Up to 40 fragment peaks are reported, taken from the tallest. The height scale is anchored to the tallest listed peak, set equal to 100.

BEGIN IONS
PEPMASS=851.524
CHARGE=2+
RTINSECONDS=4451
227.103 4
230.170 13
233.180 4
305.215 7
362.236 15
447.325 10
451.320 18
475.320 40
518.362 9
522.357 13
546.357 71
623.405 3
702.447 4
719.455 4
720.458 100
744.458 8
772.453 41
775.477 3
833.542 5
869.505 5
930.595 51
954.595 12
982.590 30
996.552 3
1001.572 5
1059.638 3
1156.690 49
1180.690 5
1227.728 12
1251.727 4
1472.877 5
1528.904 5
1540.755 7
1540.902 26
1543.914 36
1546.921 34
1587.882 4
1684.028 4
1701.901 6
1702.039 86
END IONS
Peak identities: 720.458: y4; 1702.039: p; 546.357: b3; 930.595: y6; 1156.690: y8; 772.453: b5; 475.320: b2; 982.590: b7; 451.320: y1; 362.236: b1; 522.357: y2; 954.595: a7; 1227.728: y9; 447.325: a2; 518.362: a3; 744.458: a5; 305.215: cleaved tag; 869.505: b6; 833.542: y5; 1180.690: b9; 227.103: int PE; 1251.727: b10; 702.447: y4-H2O; 1059.638: y7; 623.405: y3
What it could be: {"[TMTpro]-GLAPEPLPTAK[TMTpro]": "99%"}
Mods: a TMTpro tag on the N-terminus and a TMTpro tag on K11
Monoisotopic mass: 1701.0322 Da
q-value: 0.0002
Measured neutral mass: 1701.033 Da
Residues whose order the peaks leave open: none

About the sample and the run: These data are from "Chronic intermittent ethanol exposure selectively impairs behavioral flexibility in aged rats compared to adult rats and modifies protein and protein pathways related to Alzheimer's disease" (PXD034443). The sample was sourced from Rattus norvegicus. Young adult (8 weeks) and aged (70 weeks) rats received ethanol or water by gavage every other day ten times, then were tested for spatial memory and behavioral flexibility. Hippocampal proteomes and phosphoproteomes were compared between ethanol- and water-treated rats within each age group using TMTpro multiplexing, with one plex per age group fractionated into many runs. Sample details: material: hippocampus; time: young adult (8 weeks old at start); tmt mix: ethanol gavage and water gavage rats; fraction: 6. Proteins were proteolysed with trypsin. Instrument = Q Exactive HF.